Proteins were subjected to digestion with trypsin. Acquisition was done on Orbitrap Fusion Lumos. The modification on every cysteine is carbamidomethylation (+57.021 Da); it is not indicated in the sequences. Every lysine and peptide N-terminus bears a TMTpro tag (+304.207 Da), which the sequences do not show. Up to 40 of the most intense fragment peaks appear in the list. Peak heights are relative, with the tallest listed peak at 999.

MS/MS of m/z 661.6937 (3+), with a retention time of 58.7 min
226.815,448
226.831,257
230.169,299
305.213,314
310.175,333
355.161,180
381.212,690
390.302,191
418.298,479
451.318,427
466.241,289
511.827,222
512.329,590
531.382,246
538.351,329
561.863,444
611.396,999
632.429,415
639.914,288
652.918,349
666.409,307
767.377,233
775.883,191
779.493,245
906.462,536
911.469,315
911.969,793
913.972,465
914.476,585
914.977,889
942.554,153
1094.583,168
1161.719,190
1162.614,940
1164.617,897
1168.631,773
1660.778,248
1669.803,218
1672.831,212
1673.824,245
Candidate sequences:
1. YTITFSRDEDK (60%)
Marked peaks: 305.213 -> cleaved tag; 451.318 -> y1